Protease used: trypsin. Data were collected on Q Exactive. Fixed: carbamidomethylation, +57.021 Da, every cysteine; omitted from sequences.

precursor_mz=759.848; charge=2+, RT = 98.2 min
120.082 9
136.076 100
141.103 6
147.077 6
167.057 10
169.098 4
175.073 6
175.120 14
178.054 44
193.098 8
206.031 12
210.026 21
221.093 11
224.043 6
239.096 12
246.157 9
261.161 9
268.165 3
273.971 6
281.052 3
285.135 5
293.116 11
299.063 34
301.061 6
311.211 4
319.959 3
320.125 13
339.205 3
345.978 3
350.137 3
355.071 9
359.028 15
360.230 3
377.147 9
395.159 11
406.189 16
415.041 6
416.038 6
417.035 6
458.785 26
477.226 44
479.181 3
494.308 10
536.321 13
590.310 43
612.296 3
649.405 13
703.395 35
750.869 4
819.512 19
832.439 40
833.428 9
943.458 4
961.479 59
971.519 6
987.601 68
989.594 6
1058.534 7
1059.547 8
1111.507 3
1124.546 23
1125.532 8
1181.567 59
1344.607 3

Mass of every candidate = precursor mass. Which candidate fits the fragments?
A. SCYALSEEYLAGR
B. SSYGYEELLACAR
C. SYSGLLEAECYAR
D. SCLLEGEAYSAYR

Result: B, SSYGYEELLACAR. Matched b and y fragment ions: 1 for A, 12 for B, 5 for C and 1 for D.

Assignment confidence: very strong, 99%
Matched peaks: imm Y at 136.08; y8 at 961.48; y10 at 1181.57; y4 at 477.23; y5 at 590.31; y7 at 832.44; y6 at 703.40; y9 at 1124.55; y3 at 406.19; y1 at 175.12; b3-H2O at 320.13; b4 at 395.16; internal-YG at 221.09; internal-YE at 293.12; b4-H2O at 377.15; y2 at 246.16; internal-YG-CO at 193.10; a2 at 147.08; b2 at 175.07; internal-GYE at 350.14; internal-GYEE at 479.18